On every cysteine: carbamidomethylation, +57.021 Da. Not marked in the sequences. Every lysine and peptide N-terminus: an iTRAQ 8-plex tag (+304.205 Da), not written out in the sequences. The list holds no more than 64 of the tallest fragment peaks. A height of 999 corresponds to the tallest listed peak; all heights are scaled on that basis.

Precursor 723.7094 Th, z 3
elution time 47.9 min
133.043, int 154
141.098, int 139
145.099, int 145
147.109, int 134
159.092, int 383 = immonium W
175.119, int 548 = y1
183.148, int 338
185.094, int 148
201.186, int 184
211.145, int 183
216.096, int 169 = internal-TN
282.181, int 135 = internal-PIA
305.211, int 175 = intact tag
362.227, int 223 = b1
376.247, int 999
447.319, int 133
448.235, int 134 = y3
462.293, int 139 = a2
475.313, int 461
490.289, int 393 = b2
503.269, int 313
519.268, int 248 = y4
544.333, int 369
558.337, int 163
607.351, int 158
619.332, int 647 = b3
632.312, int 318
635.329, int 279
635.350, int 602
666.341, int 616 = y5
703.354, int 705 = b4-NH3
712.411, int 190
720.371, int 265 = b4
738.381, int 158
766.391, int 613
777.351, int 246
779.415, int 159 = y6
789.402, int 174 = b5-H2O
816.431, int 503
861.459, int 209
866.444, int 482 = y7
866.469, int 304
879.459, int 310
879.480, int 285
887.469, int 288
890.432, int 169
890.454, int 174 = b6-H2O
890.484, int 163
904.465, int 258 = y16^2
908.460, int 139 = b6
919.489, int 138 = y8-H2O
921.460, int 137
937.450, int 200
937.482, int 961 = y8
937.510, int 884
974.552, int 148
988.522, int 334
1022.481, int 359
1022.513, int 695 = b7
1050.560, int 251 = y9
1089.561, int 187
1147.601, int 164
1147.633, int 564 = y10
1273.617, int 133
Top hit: GQETSTNPIASIFAWSR (confident)
Mods: only the fixed ones; Theoretical neutral mass: 2168.1169 Da; Precursor mass error: -4.8 ppm; Cleavages seen: 14 of 16; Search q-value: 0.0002; Protein's organism: Mus musculus; Observed mass: 2168.106 Da

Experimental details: organism=Mus musculus. Sample conditions: material: cultured fibroblast cells; time: 24 h treatment; medium: DMEM with 10% fetal bovine serum; mixed in run: normal NIH-3T3 and Ras-transformed NIH-3T3 cells treated with vehicle (DMSO), geldanamycin, PU-H71 or pochoxime A. The peptides result from digestion with trypsin. Data were collected on TripleTOF 5600.